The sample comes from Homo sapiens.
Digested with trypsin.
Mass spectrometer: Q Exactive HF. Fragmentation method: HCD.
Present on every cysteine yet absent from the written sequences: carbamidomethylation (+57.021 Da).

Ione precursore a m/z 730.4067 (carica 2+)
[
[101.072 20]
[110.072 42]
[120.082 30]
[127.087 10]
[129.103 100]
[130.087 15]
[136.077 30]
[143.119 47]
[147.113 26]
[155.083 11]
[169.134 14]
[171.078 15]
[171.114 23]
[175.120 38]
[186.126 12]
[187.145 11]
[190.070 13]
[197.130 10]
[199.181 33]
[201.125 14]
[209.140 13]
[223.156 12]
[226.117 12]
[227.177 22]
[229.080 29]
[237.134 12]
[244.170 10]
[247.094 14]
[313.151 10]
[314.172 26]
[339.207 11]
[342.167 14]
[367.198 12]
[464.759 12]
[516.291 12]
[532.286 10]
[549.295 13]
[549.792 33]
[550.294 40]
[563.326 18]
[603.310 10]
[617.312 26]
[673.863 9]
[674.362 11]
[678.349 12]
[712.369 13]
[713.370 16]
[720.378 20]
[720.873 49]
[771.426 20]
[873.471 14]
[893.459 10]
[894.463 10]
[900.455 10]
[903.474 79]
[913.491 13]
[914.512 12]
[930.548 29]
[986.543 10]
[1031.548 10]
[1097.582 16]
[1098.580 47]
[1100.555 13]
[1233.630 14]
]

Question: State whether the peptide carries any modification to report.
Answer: No, none to report.

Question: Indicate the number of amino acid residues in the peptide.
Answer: A total of 12 residues.

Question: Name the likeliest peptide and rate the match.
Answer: LLSDKPQDFQIR (prob. 0.99)

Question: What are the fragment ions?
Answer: 101.07 (Imm-Q), 120.08 (Imm-F), 175.12 (y(1)), 199.18 (a(2)), 227.18 (b(2)), 516.29 (y(8) 2+), 563.33 (y(4)), 617.31 (y(10) 2+), 673.86 (y(11) 2+), 674.36 (y(11) 2+ isotope), 678.35 (y(5)), 903.47 (y(7)), 1031.55 (y(8)), 1233.63 (y(10))

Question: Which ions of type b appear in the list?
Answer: b2.

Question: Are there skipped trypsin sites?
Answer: None present.

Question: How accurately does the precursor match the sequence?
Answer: The calculated m/z equals 730.3988; accordingly, the error equals +10.8 ppm.